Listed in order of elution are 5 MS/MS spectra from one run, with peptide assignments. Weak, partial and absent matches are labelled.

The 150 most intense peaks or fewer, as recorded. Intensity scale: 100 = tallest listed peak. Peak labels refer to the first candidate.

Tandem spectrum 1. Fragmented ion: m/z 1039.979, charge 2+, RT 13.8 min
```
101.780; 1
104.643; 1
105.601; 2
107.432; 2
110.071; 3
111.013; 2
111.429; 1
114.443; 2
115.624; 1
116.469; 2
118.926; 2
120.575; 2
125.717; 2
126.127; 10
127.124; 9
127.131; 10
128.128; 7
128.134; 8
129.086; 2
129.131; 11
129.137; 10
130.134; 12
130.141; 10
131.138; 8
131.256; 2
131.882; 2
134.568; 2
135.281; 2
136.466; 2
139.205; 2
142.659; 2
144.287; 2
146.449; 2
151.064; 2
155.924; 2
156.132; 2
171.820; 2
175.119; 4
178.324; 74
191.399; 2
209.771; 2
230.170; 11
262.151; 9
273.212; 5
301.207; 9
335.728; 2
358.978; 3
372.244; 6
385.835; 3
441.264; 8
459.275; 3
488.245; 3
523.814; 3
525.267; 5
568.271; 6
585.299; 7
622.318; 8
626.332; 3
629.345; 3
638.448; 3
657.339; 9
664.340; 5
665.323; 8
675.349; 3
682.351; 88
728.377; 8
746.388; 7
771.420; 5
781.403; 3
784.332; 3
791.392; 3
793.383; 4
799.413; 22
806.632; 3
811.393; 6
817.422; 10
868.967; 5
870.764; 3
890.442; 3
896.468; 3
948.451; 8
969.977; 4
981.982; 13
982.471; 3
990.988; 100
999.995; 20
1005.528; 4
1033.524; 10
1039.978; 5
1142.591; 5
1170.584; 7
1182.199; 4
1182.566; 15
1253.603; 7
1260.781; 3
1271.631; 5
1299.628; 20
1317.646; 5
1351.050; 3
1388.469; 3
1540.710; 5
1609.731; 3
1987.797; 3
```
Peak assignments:
175.12	y1+
262.15	y2+
488.25	y4+
585.30	y5+
682.35	y6+
811.39	y7+
948.45	y8+
1182.57	y10+
1253.60	y11+
301.21	b1+
372.24	b2+
459.28	b3+
568.27	y5-NH3+
664.34	y6-H2O+
665.32	y6-NH3+
793.38	y7-H2O+
1609.73	y15-H3PO4+
441.26	b3-H2O+
657.34	b5-H3PO4+
728.38	b6-H3PO4+
799.41	b7-H3PO4+
896.47	b8-H3PO4+
1033.52	b9-H3PO4+
1170.58	b10-H3PO4+
1299.63	b11-H3PO4+
273.21	a1+
990.99	p-H3PO4++
1039.98	p++
110.07	imm. H
230.17	whole tag
126.13	reporter ion
127.12	reporter ion
127.13	reporter ion
128.13	reporter ion
128.13	reporter ion
129.13	reporter ion
129.14	reporter ion
130.13	reporter ion
130.14	reporter ion
131.14	reporter ion
Match: (tmt)-AASS(ph)EAAPHHQ(deam)PPPESR
Conf.: probable
Lower-ranked matches: nothing close

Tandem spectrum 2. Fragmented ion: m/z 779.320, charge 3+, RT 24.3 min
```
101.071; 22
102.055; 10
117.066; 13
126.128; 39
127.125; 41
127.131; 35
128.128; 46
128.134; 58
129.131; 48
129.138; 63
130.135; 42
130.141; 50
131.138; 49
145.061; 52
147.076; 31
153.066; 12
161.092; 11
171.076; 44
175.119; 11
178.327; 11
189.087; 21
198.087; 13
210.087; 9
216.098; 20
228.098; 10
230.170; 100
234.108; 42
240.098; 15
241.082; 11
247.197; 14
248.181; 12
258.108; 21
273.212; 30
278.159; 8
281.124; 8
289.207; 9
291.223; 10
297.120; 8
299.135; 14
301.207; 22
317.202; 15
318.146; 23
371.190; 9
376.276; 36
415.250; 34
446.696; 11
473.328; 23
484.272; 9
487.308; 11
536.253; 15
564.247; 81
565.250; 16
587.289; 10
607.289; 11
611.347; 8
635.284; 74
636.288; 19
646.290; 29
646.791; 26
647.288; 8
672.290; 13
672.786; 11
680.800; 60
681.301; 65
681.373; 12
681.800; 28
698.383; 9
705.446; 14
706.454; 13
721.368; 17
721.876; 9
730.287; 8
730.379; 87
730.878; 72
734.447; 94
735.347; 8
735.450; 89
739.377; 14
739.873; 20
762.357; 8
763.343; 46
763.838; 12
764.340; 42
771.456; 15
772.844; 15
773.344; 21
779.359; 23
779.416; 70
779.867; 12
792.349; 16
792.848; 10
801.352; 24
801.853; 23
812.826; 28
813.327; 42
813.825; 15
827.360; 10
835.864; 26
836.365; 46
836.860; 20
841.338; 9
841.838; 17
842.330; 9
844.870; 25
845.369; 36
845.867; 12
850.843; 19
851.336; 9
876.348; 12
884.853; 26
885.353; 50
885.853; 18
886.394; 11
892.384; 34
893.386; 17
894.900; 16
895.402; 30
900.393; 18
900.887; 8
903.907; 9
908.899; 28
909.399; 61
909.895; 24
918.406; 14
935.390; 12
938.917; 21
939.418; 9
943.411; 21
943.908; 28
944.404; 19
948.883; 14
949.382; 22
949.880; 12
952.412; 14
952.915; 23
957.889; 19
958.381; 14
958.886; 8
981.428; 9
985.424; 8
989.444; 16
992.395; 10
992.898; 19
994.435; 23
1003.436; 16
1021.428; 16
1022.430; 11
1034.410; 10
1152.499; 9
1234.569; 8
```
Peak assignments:
147.08	y2+
234.11	y3+
301.21	b1+
415.25	b2+
564.25	b3+
635.28	b4+
763.34	b5+
892.38	b6+
1021.43	b7+
646.29	b9++
957.89	b15++
216.10	y3-H2O+
680.80	b10-H3PO4++
772.84	b12-H3PO4++
812.83	b12-H2O++
801.35	b13-H3PO4++
841.34	b13-H2O++
844.87	b14-H3PO4++
884.85	b14-H2O++
885.35	b14-NH3++
908.90	b15-H3PO4++
948.88	b15-H2O++
949.38	b15-NH3++
952.41	b16-H3PO4++
992.40	b16-H2O++
992.90	b16-NH3++
273.21	a1+
536.25	a3+
607.29	a4+
735.35	a5+
101.07	imm. Q
102.06	imm. E
230.17	whole tag
126.13	reporter ion
127.13	reporter ion
127.13	reporter ion
128.13	reporter ion
128.13	reporter ion
129.13	reporter ion
129.14	reporter ion
130.14	reporter ion
130.14	reporter ion
131.14	reporter ion
565.25	b3+ 13C
636.29	b4+ 13C
646.79	b9++ 13C
647.29	b9++ 13C2
681.30	b10-H3PO4++ 13C
681.80	b10-H3PO4++ 13C2
764.34	b5+ 13C
773.34	b12-H3PO4++ 13C
801.85	b13-H3PO4++ 13C
813.33	b12-H2O++ 13C
813.83	b12-H2O++ 13C2
841.84	b13-H2O++ 13C
845.37	b14-H3PO4++ 13C
845.87	b14-H3PO4++ 13C2
885.85	b14-NH3++ 13C
893.39	b6+ 13C
949.88	b15-NH3++ 13C
952.92	b16-H3PO4++ 13C
1022.43	b7+ 13C
Match: (tmt)-ANC(mmts)AQEENRS(ph)PSGSQSTSGA
Conf.: probable
Lower-ranked matches: nothing close

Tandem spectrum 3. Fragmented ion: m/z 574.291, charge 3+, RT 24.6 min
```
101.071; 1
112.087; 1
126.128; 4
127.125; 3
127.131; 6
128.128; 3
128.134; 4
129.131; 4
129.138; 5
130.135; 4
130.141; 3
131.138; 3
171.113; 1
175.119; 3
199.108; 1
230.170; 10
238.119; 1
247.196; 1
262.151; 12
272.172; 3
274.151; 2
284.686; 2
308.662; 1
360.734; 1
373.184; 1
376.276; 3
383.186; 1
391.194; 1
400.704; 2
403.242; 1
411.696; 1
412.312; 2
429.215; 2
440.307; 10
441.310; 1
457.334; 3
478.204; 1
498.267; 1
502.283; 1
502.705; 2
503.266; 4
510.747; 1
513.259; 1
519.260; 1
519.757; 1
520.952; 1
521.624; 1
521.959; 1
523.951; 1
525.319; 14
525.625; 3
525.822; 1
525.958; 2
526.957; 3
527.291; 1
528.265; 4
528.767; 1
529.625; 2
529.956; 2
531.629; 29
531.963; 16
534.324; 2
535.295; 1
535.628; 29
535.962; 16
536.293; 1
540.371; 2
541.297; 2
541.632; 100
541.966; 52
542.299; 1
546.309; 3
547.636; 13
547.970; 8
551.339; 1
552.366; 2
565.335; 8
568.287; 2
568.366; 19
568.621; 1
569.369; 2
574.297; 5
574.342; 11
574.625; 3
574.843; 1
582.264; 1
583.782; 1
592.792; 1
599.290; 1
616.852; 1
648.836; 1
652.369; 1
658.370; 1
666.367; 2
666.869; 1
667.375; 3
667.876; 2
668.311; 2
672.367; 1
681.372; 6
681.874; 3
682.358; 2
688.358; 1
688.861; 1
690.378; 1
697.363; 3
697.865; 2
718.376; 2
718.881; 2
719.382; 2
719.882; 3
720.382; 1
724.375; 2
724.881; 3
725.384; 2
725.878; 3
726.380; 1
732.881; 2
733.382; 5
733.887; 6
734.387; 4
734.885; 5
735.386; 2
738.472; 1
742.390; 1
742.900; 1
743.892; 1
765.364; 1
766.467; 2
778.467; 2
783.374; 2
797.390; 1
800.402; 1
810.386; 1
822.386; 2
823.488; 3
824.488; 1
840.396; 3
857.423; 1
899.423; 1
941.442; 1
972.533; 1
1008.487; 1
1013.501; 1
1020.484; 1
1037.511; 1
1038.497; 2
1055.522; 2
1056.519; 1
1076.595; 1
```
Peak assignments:
175.12	y1+
262.15	y2+
391.19	y3+
274.15	y4++
478.20	y8++
440.31	b2+
568.37	b3+
766.47	b5+
823.49	b6+
373.18	y3-H2O+
308.66	y5-H3PO4++
800.40	y7-H3PO4+
400.70	y7-H3PO4++
857.42	y8-H3PO4+
429.22	y8-H3PO4++
1055.52	y10-H3PO4+
528.27	y10-H3PO4++
648.84	y12-H3PO4++
551.34	b3-NH3+
1076.60	b9-H3PO4+
616.85	b10-H3PO4++
681.37	b11-H3PO4++
724.88	b12-H3PO4++
765.36	b12-NH3++
412.31	a2+
540.37	a3+
738.47	a5+
541.63	p-H3PO4+++
568.29	p-H2O+++
171.11	internal-PT-CO
199.11	internal-PT
101.07	imm. Q
112.09	imm. R-NH3
230.17	whole tag
126.13	reporter ion
127.13	reporter ion
127.13	reporter ion
128.13	reporter ion
128.13	reporter ion
129.13	reporter ion
129.14	reporter ion
130.14	reporter ion
130.14	reporter ion
131.14	reporter ion
441.31	b2+ 13C
528.77	y10-H3PO4++ 13C
541.97	p-H3PO4+++ 13C
542.30	p-H3PO4+++ 13C2
568.62	p-H2O+++ 13C
569.37	b3+ 13C
681.87	b11-H3PO4++ 13C
725.38	b12-H3PO4++ 13C
824.49	b6+ 13C
1056.52	y10-H3PO4+ 13C
Match: (tmt)-PLQPTGPSS(ph)RESR
Conf.: uncertain
Lower-ranked matches: (tmt)-PLQPTGPS(ph)SRESR (uncertain)
These differ only in where the modification sits.

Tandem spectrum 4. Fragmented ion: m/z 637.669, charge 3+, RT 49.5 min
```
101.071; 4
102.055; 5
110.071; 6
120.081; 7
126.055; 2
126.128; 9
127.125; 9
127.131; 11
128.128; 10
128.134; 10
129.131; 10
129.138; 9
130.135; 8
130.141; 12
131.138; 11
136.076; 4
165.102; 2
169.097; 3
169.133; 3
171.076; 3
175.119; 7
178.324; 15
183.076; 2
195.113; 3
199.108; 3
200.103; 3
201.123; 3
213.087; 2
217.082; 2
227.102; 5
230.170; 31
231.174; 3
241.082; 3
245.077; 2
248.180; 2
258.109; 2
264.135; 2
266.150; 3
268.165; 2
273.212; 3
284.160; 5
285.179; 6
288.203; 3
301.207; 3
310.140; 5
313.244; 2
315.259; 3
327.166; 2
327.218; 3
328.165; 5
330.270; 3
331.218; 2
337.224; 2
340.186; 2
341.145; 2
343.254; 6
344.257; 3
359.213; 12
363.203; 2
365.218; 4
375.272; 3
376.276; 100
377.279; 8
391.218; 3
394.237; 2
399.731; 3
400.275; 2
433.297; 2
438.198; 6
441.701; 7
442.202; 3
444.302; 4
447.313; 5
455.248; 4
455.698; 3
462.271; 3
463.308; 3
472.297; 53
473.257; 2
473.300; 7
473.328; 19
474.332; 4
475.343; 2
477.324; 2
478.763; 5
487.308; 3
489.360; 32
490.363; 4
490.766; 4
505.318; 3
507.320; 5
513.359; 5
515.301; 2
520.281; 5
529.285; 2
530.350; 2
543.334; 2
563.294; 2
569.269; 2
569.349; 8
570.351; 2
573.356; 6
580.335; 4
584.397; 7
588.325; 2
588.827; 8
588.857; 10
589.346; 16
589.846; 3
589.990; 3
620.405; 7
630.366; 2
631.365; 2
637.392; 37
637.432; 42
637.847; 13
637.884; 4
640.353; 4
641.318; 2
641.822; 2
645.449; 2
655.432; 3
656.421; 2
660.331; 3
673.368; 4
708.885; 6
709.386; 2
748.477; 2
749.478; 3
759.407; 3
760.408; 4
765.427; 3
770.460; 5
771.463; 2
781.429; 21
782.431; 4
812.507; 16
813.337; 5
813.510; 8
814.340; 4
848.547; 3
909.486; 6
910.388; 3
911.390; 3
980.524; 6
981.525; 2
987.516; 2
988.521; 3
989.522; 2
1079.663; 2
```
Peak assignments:
376.28	y1+
489.36	y2+
359.21	b1+
472.30	b2+
569.35	b3+
781.43	b5+
909.49	b6+
980.52	b7+
331.22	a1+
444.30	a2+
310.14	internal-PPD
341.15	internal-PDQ
438.20	internal-PPDQ
101.07	imm. Q
102.06	imm. E
136.08	imm. Y
230.17	whole tag
126.13	reporter ion
127.13	reporter ion
127.13	reporter ion
128.13	reporter ion
128.13	reporter ion
129.13	reporter ion
129.14	reporter ion
130.14	reporter ion
130.14	reporter ion
131.14	reporter ion
231.17	whole tag 13C
377.28	y1+ 13C
473.30	b2+ 13C
490.36	y2+ 13C
570.35	b3+ 13C
782.43	b5+ 13C
981.53	b7+ 13C
Match: (tmt)-ELPPDQAQYC(mmts)IK(tmt) via the M+2 peak
Conf.: probable
Lower-ranked matches: (tmt)-ELPPDQAQ(deam)YC(mmts)IK(tmt) via the M+1 peak (outside chance)
A deamidated peptide is hard to tell from a heavier isotope of the unmodified one.

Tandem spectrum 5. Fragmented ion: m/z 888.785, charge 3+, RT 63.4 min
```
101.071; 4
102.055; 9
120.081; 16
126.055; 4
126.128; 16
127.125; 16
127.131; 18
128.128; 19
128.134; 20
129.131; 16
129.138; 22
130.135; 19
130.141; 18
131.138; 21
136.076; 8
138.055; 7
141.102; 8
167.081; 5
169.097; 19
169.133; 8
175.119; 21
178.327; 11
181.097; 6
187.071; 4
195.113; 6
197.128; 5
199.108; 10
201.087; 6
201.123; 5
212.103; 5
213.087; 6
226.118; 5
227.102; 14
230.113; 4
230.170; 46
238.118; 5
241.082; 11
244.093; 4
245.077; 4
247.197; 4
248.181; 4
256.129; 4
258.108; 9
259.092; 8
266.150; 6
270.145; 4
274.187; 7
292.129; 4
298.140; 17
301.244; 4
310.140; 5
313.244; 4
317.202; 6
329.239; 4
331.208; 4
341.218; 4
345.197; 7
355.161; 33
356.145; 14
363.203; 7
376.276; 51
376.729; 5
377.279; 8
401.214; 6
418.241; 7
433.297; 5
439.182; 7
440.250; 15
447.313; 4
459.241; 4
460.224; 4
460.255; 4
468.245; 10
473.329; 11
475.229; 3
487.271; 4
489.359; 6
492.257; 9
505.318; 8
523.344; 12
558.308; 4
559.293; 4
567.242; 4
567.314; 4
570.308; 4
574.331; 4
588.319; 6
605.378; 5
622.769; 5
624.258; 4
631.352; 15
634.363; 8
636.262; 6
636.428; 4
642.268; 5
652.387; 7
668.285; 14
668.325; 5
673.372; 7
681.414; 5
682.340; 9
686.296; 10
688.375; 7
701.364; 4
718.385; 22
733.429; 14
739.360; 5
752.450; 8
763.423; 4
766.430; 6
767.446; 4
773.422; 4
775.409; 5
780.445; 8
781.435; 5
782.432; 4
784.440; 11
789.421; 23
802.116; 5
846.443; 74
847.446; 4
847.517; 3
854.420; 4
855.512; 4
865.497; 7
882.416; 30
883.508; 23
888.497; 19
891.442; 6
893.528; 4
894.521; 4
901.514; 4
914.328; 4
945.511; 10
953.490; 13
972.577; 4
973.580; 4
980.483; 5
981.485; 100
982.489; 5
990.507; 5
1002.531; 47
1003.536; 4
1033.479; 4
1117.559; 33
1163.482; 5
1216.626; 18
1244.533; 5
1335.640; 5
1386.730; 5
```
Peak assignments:
175.12	y1+
274.19	y2+
331.21	y3+
418.24	y4+
574.33	y6+
631.35	y7+
718.39	y8+
789.42	y9+
846.44	y10+
945.51	y11+
1002.53	y12+
1117.56	y13+
1216.63	y14+
1386.73	y16+
317.20	b1+
686.30	b4+
882.42	b6+
981.49	b7+
1335.64	b11+
401.21	y4-NH3+
701.36	y8-NH3+
487.27	b3-H3PO4+
567.24	b3-H2O+
588.32	b4-H3PO4+
668.29	b4-H2O+
784.44	b6-H3PO4+
883.51	b7-H3PO4+
854.42	a6+
953.49	a7+
141.10	internal-PA-CO
169.10	internal-PA
169.13	internal-PV-CO
181.10	internal-TP-H2O
187.07	internal-EG
197.13	internal-PV
199.11	internal-TP
201.09	internal-AE
258.11	internal-AEG
298.14	internal-PAE
355.16	internal-PAEG
468.25	internal-PAEGL
567.31	internal-PAEGLV
102.06	imm. E
230.17	whole tag
126.13	reporter ion
127.13	reporter ion
127.13	reporter ion
128.13	reporter ion
128.13	reporter ion
129.13	reporter ion
129.14	reporter ion
130.14	reporter ion
130.14	reporter ion
131.14	reporter ion
847.45	y10+ 13C
982.49	b7+ 13C
1003.54	y12+ 13C
Match: (tmt)-SS(ph)TTPVVPAEGLVN(deam)GVGASGGVSGVR
Conf.: probable
Lower-ranked matches: nothing close

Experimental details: This one is from Mus musculus. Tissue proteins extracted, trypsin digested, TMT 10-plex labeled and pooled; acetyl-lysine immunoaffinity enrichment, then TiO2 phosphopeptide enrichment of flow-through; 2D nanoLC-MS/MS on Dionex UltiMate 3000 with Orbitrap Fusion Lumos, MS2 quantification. Conditions of this sample: strain: C57BL/6J; material: quadriceps muscle; extract: TiO2 phosphopeptide enrichment (acetyl-lysine flow-through); sex: male; mixed groups: young, aged, aged + Corylin, pooled reference. The proteins had been digested by trypsin. Mass spectrometer: Orbitrap Fusion Lumos.